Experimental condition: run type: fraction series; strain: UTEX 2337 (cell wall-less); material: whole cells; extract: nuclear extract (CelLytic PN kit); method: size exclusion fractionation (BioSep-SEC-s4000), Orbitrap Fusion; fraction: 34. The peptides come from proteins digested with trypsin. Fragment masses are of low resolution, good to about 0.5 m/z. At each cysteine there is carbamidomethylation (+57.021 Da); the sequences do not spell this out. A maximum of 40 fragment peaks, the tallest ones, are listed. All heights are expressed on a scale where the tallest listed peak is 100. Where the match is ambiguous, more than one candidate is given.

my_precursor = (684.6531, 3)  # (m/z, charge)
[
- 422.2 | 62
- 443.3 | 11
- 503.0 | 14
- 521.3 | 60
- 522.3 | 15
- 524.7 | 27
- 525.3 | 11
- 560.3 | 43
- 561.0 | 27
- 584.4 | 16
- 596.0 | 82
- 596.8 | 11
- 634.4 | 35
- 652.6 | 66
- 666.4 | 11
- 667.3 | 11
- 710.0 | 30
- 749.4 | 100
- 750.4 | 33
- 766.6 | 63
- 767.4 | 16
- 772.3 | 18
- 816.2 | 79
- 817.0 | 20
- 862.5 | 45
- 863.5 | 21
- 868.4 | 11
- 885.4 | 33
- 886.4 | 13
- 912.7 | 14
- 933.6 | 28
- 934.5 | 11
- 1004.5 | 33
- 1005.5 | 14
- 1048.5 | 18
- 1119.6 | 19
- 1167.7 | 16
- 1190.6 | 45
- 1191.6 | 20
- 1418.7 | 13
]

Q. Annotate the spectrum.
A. 422.2 -> y3, 521.3 -> y4, 634.4 -> y5, 749.4 -> y6, 862.5 -> y7, 933.6 -> y8, 1004.5 -> y9, 503.0 -> y9^2+, 1167.7 -> y10, 584.4 -> y10^2+, 912.7 -> y16^2+, 772.3 -> b7, 885.4 -> b8, 443.3 -> b8^2+, 1048.5 -> b9, 524.7 -> b9^2+, 1119.6 -> b10, 560.3 -> b10^2+, 1190.6 -> b11, 596.0 -> b11^2+, 652.6 -> b12^2+, 1418.7 -> b13, 710.0 -> b13^2+, 766.6 -> b14^2+, 816.2 -> b15^2+, 868.4 -> b8-NH3, 522.3 -> y4 13C, 750.4 -> y6 13C, 863.5 -> y7 13C, 886.4 -> b8 13C, 934.5 -> y8 13C, 1005.5 -> y9 13C, 1191.6 -> b11 13C

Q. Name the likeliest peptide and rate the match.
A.
  VEDAENNLYAAIDLVCDK	0.99